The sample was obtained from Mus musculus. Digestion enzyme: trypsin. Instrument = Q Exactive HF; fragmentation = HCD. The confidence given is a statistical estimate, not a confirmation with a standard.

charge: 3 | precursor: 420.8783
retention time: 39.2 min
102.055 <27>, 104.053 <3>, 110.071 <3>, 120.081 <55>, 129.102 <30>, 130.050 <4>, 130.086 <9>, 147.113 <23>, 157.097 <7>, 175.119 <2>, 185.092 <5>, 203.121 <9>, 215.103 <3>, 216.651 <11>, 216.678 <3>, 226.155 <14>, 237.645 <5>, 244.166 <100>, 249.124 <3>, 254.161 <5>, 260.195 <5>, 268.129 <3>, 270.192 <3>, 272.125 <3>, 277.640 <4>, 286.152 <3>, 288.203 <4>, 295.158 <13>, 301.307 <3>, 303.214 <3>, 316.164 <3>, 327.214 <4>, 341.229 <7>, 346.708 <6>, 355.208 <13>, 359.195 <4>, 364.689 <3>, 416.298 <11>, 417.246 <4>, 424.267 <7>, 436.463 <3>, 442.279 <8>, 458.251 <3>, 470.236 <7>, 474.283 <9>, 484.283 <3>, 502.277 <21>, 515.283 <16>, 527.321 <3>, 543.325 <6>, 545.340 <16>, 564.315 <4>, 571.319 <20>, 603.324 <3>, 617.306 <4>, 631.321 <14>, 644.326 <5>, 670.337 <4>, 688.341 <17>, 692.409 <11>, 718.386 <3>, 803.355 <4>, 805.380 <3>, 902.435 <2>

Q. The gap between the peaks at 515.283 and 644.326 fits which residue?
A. A gap of 129.043 fits glutamate (E), residue mass 129.043.

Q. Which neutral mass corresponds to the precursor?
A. 1259.613 Da, where the mass equals 3 times (m/z − 1.00728).

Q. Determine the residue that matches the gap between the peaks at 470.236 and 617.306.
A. For a gap of 147.070, the match is phenylalanine (F), with residue mass 147.068.

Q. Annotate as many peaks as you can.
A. 147.113 -> y1, 244.166 -> y2, 359.195 -> y3, 515.283 -> y5, 644.326 -> y6, 470.236 -> b4, 617.306 -> b5, 902.435 -> b8, 129.102 -> y1-H2O, 130.086 -> y1-NH3, 226.155 -> y2-H2O, 185.092 -> a2, 272.125 -> internal-GVD, 355.208 -> internal-PRT, 502.277 -> internal-PRTF, 631.321 -> internal-PRTFE, 688.341 -> internal-PRTFEG, 102.055 -> E immonium, 120.081 -> F immonium

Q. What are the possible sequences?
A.
- DPRTFEGVDPK - 0.99
Apparently also in the isolation window: RLATEFELRK (3+), giving 270.192 -> b2, 303.214 -> y2, 341.229 -> b3, 416.298 -> y3, 442.279 -> b4, 545.340 -> y4, 571.319 -> b5, 692.409 -> y5, 718.386 -> b6